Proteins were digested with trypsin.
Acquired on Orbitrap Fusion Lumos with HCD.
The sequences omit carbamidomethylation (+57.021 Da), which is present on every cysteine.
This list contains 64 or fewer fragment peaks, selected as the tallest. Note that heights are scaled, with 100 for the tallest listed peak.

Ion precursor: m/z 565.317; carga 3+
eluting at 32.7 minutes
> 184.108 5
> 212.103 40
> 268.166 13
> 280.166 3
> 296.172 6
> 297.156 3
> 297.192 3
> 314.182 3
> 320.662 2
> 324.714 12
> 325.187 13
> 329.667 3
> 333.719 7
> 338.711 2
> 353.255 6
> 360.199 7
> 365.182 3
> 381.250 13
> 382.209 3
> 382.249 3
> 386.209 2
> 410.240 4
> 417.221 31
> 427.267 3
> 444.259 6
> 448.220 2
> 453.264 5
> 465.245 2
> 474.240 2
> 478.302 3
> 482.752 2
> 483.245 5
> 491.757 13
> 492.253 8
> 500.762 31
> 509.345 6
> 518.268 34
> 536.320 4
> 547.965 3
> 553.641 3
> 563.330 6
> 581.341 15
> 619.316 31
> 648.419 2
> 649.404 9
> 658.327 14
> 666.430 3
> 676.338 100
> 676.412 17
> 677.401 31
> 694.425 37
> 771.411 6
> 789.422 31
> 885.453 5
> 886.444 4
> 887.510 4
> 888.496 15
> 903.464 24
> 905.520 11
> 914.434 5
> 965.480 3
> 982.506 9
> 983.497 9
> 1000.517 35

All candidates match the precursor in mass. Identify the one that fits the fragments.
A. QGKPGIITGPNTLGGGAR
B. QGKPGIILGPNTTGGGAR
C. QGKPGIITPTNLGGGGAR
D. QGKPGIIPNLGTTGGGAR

Chosen: D (QGKPGIIPNLGTTGGGAR). Matched b and y fragment ions: 7 for A, 9 for B, 8 for C and 14 for D.

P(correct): 99%
Assignments: [(184.11, "internal PN-CO"), (212.10, "internal PN"), (268.17, "internal PGI"), (296.17, "b3-H2O"), (297.16, "b3-NH3"), (314.18, "b3"), (325.19, "internal IPN"), (329.67, "y8-H2O 2+"), (338.71, "b7-H2O 2+"), (360.20, "y4"), (381.25, "internal PGII"), (382.21, "internal PNLG"), (386.21, "y9-H2O 2+"), (417.22, "y5"), (444.26, "b9-H2O 2+"), (453.26, "b9 2+"), (478.30, "internal PGIIP"), (491.76, "y11-H2O 2+"), (492.25, "y11-NH3 2+"), (500.76, "y11 2+"), (518.27, "y6"), (563.33, "b6-H2O"), (581.34, "b6"), (619.32, "y7"), (658.33, "y8-H2O"), (666.43, "a7"), (676.34, "y8"), (676.41, "b7-H2O"), (677.40, "b7-NH3"), (694.43, "b7"), (771.41, "y9-H2O"), (789.42, "y9"), (885.45, "y10-H2O"), (886.44, "y10-NH3"), (887.51, "b9-H2O"), (888.50, "b9-NH3"), (903.46, "y10"), (905.52, "b9"), (982.51, "y11-H2O"), (983.50, "y11-NH3"), (1000.52, "y11")]